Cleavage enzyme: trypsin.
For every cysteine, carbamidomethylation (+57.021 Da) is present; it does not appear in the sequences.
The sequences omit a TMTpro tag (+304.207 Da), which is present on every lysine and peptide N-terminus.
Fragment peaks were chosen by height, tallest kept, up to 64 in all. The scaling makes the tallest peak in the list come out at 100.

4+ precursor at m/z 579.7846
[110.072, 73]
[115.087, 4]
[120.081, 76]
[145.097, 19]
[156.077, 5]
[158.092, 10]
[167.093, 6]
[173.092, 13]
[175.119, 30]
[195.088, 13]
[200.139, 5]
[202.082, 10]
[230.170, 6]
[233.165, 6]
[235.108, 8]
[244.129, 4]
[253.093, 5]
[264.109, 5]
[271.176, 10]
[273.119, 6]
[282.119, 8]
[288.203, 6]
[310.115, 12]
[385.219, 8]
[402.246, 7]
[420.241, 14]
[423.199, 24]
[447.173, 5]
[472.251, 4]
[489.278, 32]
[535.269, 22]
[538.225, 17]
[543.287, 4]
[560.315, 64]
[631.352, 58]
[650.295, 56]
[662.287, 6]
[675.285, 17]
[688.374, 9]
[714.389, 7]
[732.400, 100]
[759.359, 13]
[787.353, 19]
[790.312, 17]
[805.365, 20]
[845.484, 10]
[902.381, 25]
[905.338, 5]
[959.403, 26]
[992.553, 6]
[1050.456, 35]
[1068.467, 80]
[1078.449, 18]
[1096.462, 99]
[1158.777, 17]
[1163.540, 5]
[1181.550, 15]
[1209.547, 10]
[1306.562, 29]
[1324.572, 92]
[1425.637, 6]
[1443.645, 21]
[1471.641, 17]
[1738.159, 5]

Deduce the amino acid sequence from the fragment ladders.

The precursor ion at m/z 579.7846 carries charge 4+, so its neutral mass is 2315.109 Da.

The y ions, taken from the C-terminus, build up from water plus a proton (19.018):
y1 175.119: +156.101 = R
y2 288.203: +113.084 = L/I
y3 402.246: +114.043 = N
y4 489.278: +87.032 = S
y5 560.315: +71.037 = A
y6 631.352: +71.037 = A
y7 732.400: +101.048 = T
y8 845.484: +113.084 = L/I
y9 992.553: +147.069 = F
Last y -> MH+ (whole peptide): 1323.56 = unidentified residues

The b series is read from the N-terminus and starts from a proton (1.007):
b1 420.241: +419.234 = D with the terminal +304.21
b2 535.269: +115.028 = D
b3 650.295: +115.026 = D
b4 787.353: +137.058 = H
b5 902.381: +115.028 = a mass that would fit D
b6 959.403: +57.022 = G
b7 1096.462: +137.059 = H
b8 1209.547: +113.085 = L/I
b9 1324.572: +115.025 = D
b10 1471.641: +147.069 = F

Sequence with mass gaps: DDDH[115.028 Da]GHLDFLTAASNLR. I and L are not distinguished.

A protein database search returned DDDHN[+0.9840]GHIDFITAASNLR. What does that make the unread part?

Gap 115.028 -> N[+0.9840] (115.027)
The peptide's calculated mass is 2315.110 Da.

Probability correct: 0.99
Assignments:
175.119	y1
288.203	y2
402.246	y3
489.278	y4
560.315	y5
631.352	y6
732.400	y7
845.484	y8
992.553	y9
472.251	y13³⁺
420.241	b1
535.269	b2
650.295	b3
787.353	b4
902.381	b5
959.403	b6
1096.462	b7
1209.547	b8
1324.572	b9
1471.641	b10
158.092	y1-NH3
271.176	y2-NH3
385.219	y3-NH3
543.287	y5-NH3
714.389	y7-H2O
1078.449	b7-H2O
1306.562	b9-H2O
759.359	a4
1068.467	a7
1181.550	a8
1443.645	a10
145.097	int TA-CO
167.093	int GH-CO
173.092	int TA
195.088	int GH
202.082	int SN
244.129	int TAA
253.093	int DH
273.119	int ASN
310.115	int HN[+0.9840]G
423.199	int N[+0.9840]GHI
447.173	int HN[+0.9840]GH
110.072	immonium H
120.081	immonium F